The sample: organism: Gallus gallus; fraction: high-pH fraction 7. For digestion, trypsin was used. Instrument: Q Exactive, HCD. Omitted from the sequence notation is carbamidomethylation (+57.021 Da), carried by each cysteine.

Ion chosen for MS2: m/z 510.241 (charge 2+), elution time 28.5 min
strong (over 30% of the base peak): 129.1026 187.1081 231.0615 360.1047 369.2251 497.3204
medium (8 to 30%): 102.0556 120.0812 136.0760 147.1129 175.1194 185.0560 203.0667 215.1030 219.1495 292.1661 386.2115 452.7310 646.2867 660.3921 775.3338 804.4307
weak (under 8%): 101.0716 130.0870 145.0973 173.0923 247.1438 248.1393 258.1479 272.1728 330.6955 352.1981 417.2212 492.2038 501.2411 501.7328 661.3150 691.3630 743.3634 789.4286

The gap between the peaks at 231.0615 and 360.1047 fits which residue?
Peak-to-peak difference 129.0432; matches glutamate (E), residue mass 129.0426.

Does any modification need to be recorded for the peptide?
Modifications to report: none.

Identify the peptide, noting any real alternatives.
DDEYKPPR (very strong)

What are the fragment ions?
y1 at 175.1194, y2 at 272.1728, y3 at 369.2251, y4 at 497.3204, y5++ at 330.6955, y6 at 789.4286, y7++ at 452.7310, b2 at 231.0615, b3 at 360.1047, y3-NH3 at 352.1981, y6-H2O++ at 386.2115, a2 at 203.0667, prec-H2O++ at 501.2411, prec-NH3++ at 501.7328, int YK at 292.1661, immonium E at 102.0556, immonium Y at 136.0760

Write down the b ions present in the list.
b2 and b3.

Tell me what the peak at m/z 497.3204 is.
Ion y4 is the peak at m/z 497.3204: the last 4 residues (KPPR), charge 1+.

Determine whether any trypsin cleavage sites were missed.
None present.

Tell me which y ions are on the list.
y1, y2, y3, y4, y5, y6 and y7.